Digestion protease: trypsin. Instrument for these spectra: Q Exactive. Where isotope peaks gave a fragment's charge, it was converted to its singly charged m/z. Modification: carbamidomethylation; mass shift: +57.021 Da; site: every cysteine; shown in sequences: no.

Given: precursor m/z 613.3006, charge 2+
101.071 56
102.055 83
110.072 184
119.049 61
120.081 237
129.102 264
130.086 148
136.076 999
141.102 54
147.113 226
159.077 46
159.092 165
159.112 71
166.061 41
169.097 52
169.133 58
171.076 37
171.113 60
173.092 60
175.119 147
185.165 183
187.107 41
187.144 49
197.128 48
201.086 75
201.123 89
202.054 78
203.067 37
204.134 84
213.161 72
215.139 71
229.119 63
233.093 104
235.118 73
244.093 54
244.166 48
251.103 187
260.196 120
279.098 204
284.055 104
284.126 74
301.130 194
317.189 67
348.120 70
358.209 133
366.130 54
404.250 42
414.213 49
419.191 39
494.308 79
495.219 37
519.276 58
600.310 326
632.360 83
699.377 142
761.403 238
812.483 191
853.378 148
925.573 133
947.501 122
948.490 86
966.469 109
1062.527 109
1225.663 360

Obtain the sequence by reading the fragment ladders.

Precursor m/z 613.3006, charge 2+, neutral mass 1224.587 Da.

y fragments, read from the C-terminus, starting with one water and one proton (19.018):
y1 147.113: +128.095 = K
y2 204.134: +57.021 = G
y4 404.250: +200.116 = tentatively L/I + S, or T + V, order unknown
y5 519.276: +115.026 = D
y6 632.360: +113.084 = L/I
y7 761.403: +129.043 = E
y? 947.501: +186.098 = tentatively W, or S + V, order unknown
y? 1062.527: +115.026 = D
From the last y ion to the whole peptide (MH+): 163.07 = Y

Reading from the N-terminal end, the b series starts at a proton (1.007):
b2 279.098: +278.091 = tentatively D + Y, or F + M, or M + M(+15.99), order unknown
b3 366.130: +87.032 = S

b 366.130 plus y 761.403 differs from the neutral mass plus two protons by 99.07 = V

From these steps alone: YDSVELD<gap 200.116>GK. L = Leu or Ile.

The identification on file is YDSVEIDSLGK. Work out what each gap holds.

SL accounts for the 200.116 gap (calc. 200.116).
Peptide mass: 1224.587 Da (calculated).

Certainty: high
Fragment assignments:
147.113: y1
204.134: y2
404.250: y4
519.276: y5
632.360: y6
761.403: y7
947.501: y9
1062.527: y10
279.098: b2
366.130: b3
129.102: y1-H2O
130.086: y1-NH3
187.107: y2-NH3
348.120: b3-H2O
251.103: a2
102.055: Imm-E
136.076: Imm-Y